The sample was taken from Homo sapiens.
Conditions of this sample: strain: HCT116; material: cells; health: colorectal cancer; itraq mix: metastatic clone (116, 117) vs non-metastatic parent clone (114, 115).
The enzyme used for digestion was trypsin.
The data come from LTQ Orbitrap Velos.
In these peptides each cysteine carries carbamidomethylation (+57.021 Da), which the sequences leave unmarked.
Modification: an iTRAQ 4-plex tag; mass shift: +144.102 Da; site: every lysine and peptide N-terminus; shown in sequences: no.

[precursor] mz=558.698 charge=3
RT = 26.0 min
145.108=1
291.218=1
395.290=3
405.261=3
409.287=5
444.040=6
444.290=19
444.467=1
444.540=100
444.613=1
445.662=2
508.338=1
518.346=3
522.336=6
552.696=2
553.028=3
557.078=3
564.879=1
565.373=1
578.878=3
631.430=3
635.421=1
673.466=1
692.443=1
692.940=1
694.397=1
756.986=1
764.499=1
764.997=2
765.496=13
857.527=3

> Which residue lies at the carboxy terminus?
K, that is, lysine.

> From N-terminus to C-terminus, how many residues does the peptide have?
Number of residues: 9.

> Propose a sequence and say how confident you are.
KQKPELLNK 0.99

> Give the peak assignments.
y1 = 291.218; y2 = 405.261; y3 = 518.346; y4 = 631.430; y6 = 857.527; b3++ = 409.287; b5++ = 522.336; b6++ = 578.878; b7++ = 635.421; b8++ = 692.443; p-H2O+++ = 552.696; p-NH3+++ = 553.028; b8++ isotope = 692.940

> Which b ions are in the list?
b3, b5, b6, b7 and b8.